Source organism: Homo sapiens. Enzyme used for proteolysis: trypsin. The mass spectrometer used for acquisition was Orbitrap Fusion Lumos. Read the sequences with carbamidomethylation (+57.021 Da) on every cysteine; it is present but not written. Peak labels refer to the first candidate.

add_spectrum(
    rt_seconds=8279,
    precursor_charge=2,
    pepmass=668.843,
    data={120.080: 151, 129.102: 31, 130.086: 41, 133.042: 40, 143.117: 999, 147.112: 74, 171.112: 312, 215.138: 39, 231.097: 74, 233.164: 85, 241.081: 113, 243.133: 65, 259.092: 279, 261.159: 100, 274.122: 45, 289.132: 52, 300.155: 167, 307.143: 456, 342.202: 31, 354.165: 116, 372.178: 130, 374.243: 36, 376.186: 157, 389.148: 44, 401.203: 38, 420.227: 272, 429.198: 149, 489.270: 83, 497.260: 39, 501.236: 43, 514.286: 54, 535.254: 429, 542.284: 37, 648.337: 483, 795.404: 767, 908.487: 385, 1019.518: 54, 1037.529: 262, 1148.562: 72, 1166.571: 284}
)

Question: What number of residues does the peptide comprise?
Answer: 11 residues in total.

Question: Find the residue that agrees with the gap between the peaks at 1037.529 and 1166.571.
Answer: The distance between the peaks is 129.042, which fits the residue mass of glutamate (E), 129.043.

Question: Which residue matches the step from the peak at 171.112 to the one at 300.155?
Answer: Taking the difference yields 129.043, in agreement with glutamate (E), residue mass 129.043.

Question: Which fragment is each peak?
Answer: 120.08 is Imm-F | 129.10 is y1-H2O | 130.09 is y1-NH3 | 133.04 is Imm-C(cam) | 143.12 is a2 | 147.11 is y1 | 171.11 is b2 | 215.14 is int IE-CO | 231.10 is int EE-CO | 233.16 is int LF-CO | 241.08 is int EE-H2O | 243.13 is int IE | 259.09 is int EE | 261.16 is int LF | 274.12 is int LC | 289.13 is y2-H2O | 300.16 is b3 | 307.14 is y2 | 342.20 is int LDL | 354.17 is int IEE-H2O | 372.18 is int IEE | 374.24 is int LFL | 376.19 is int FLD | 389.15 is int DLC | 401.20 is a4 | 420.23 is y3 | 429.20 is b4 | 489.27 is int LFLD | 514.29 is a5 | 535.25 is y4 | 542.28 is b5 | 648.34 is y5 | 795.40 is y6 | 908.49 is y7 | 1019.52 is y8-H2O | 1037.53 is y8 | 1148.56 is y9-H2O | 1166.57 is y9

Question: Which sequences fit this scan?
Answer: GIEELFLDLCK
Estimated confidence: high, 99%

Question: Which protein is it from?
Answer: Ras-related protein Rab-21 (RAB21, Q9UL25), residues 168 to 178.

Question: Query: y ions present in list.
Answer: y1, y2, y3, y4, y5, y6, y7, y8 and y9.

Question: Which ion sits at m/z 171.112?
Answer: The ion at m/z 171.112 is b2, corresponding to the first 2 residues (GI), charge 1+.